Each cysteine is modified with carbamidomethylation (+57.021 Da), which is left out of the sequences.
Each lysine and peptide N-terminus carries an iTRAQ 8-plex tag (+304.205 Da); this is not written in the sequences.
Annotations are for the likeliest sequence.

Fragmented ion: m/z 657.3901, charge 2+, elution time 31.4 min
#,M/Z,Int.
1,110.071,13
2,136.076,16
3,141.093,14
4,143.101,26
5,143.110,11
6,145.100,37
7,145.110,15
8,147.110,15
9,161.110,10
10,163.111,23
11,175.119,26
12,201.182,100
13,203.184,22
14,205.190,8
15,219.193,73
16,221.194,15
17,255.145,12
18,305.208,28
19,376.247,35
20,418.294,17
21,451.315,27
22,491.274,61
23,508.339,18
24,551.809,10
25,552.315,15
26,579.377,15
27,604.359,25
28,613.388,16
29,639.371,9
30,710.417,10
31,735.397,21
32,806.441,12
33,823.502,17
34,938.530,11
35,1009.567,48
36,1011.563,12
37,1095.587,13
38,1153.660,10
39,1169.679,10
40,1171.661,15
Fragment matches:
451.315	y1 +K
508.339	y2 +G
579.377	y3 +A
710.417	y4 +M
823.502	y5 +L
938.530	y6 +D
376.247	b1 +A
491.274	b2 +D
604.359	b3 +L
735.397	b4 +M
806.441	b5 +A
Sequence: ADLMAGK
Confidence: very high, 99%
PTMs: only the fixed ones | Monoisotopic mass: 1312.7634 Da | Error: +1.7 ppm | Explained intensity: 28% | Cleavages seen: 6 of 6 | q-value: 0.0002 | Protein's organism: Penaeus vannamei | Neutral mass: 1312.766 Da | Order not fixed by the main ion series: none

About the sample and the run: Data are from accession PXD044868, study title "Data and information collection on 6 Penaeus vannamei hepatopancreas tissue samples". Organism(s): Penaeus vannamei. Experimental condition: material: hepatopancreas; treatment: white spot syndrome virus infection; time: 12 h post infection. Enzyme used for proteolysis: trypsin. Analysis was carried out on Q Exactive HF.